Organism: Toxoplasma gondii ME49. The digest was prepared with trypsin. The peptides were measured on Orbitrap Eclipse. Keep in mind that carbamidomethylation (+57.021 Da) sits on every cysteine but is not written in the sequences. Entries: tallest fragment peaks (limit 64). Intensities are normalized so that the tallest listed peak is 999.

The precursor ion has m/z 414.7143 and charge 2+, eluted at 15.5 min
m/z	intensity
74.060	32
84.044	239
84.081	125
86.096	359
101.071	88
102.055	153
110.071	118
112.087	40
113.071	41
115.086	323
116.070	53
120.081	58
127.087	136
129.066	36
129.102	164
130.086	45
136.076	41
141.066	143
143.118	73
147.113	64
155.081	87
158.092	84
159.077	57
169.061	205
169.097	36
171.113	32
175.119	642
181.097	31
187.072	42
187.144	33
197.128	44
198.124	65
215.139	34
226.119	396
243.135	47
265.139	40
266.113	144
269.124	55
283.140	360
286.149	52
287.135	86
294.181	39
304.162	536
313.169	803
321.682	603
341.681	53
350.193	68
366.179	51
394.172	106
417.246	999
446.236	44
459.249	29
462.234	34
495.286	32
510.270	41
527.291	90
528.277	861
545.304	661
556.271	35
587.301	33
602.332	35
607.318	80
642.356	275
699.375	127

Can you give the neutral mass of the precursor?
Computed: 827.414 Da. Method: (m/z − 1.00728) × 2.

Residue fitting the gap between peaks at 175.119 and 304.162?
Here the gap is 129.043, a match for glutamate (E) with its residue mass of 129.043.

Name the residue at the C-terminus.
R, arginine.

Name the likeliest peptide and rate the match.
EGPQLER
Assignment confidence: 99%
Could also be: none in contention

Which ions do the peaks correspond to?
ion	m/z
immonium E-H2O	84.04
immonium L/I	86.10
immonium Q	101.07
a1	102.06
immonium R-NH3	112.09
internal GP-CO	127.09
internal GP	155.08
y1-NH3	158.09
a2	159.08
b2-H2O	169.06
y1	175.12
b2	187.07
internal PQ-CO	198.12
internal LE-CO	215.14
internal PQ	226.12
internal LE	243.14
b3-H2O	266.11
internal GPQ	283.14
y2-H2O	286.15
y2-NH3	287.14
y2	304.16
y5-NH3(2+)	313.17
y5(2+)	321.68
y6-NH3(2+)	341.68
y6(2+)	350.19
b4-H2O	394.17
y3	417.25
y4-H2O	527.29
y4-NH3	528.28
y4	545.30
y5	642.36
y6	699.38

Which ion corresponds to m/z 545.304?
It is y4 at m/z 545.304: the last 4 residues (QLER), charge 1+.

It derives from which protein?
Uncharacterized protein (TGME49_257430, A0A125YXV7), residues 1684 to 1690.

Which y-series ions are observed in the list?
y1, y2, y3, y4, y5 and y6.